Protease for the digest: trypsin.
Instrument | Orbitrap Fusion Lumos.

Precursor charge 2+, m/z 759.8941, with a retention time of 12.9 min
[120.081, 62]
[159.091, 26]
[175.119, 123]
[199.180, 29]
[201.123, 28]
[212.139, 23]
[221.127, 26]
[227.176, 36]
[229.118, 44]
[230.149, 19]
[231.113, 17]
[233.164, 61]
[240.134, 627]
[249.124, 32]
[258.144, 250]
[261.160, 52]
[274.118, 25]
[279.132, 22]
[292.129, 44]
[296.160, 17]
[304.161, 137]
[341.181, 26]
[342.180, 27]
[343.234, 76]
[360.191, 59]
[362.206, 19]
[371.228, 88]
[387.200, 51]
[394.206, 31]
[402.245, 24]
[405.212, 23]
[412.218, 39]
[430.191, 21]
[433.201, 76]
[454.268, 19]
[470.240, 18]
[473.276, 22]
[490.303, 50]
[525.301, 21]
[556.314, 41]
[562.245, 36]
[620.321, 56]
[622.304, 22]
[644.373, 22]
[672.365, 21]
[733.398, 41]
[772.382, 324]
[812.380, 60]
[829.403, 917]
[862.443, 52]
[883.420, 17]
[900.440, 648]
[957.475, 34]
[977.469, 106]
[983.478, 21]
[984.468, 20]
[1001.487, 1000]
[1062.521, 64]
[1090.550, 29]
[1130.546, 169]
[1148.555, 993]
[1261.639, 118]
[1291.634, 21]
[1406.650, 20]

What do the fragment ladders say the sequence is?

Precursor at m/z 759.8941 and 2+, hence neutral mass 1517.774 Da.

y series, read from the C-terminus, beginning at water plus a proton (19.018):
y1 175.119: +156.101 = R
y2 304.161: +129.042 = E
y3 433.201: +129.040 = E
y4 562.245: +129.044 = E
y6 772.382: +210.137 = possibly L/I + P
y7 829.403: +57.021 = G
y8 900.440: +71.037 = A
y9 1001.487: +101.047 = T
y10 1148.555: +147.068 = F
y11 1261.639: +113.084 = L/I
From the end of the y ladder to the whole peptide (MH+): 257.14 = possibly E + K, or R + T

b ions, from the N-terminus, starting at a proton (1.007):
b 258.144: +257.137 = possibly E + K, or R + T
b 371.228: +113.084 = L/I

Reading, N- to C-terminus: [gap 257.137]LFTAG[gap 210.137]EEER (unresolved stretches are given as masses). Read L as L or I.

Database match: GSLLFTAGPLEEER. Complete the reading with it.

257.137: GSL, 257.138 by calculation
210.137: PL, 210.137 by calculation
The peptide's calculated mass is 1517.773 Da.

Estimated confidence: 99%
Matched peaks: imm F 120.081; y1 175.119; LL-28 internal 199.180; SL internal 201.123; FT-28 internal 221.127; LL internal 227.176; a3 230.149; FT-18 internal 231.113; LF-28 internal 233.164; b3-18 240.134; FT internal 249.124; b3 258.144; LF internal 261.160; y2 304.161; a4 343.234; LFT internal 362.206; b4 371.228; y3 433.201; y4 562.245; b7-18 672.365; y6 772.382; y7-17 812.380; y7 829.403; y8-17 883.420; y8 900.440; y9-18 983.478; y9-17 984.468; y9 1001.487; y10-18 1130.546; y10 1148.555; y11 1261.639